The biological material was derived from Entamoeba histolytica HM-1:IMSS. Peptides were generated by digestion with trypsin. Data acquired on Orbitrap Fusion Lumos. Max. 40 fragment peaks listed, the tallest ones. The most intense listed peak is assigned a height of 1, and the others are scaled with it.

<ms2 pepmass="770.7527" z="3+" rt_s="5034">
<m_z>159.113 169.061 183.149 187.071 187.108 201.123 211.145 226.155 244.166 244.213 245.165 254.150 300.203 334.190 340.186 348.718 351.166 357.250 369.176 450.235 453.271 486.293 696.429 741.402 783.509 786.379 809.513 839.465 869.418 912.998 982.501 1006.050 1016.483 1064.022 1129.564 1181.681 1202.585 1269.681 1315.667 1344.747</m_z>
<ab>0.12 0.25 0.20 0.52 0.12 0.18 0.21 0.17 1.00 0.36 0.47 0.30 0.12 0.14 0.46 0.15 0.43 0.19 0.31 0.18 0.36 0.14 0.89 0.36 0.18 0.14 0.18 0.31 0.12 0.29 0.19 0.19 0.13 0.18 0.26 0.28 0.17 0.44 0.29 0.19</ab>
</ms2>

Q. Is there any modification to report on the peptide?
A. No.

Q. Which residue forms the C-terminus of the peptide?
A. That is lysine (K).

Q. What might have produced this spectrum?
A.
#1 EGISVFPVHYSDGIIPIELPK: 99%

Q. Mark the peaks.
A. 159.113 (internal SV-CO), 169.061 (b2-H2O), 183.149 (internal IP-CO), 187.071 (b2), 187.108 (internal SV), 201.123 (internal IS), 211.145 (internal IP), 226.155 (y2-H2O), 244.166 (y2), 334.190 (internal PVH), 340.186 (internal PIE), 348.718 (y6++), 357.250 (y3), 369.176 (b4-H2O), 453.271 (internal IPIE), 486.293 (y4), 696.429 (y6), 741.402 (y13++), 809.513 (y7), 839.465 (y15++), 1006.050 (y18++), 1129.564 (b10), 1181.681 (y11), 1344.747 (y12)

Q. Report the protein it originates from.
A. AMP deaminase, putative (EHI_120890, C4M7Q5), residues 138 to 158.

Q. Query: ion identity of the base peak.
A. The ion y2 accounts for m/z 244.166: the last 2 residues (PK), charge 1+.

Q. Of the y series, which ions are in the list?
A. y2, y3, y4, y6, y7, y11, y12, y13, y15 and y18.

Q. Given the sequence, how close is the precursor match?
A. We calculate m/z 770.7509, so the error is +2.4 ppm.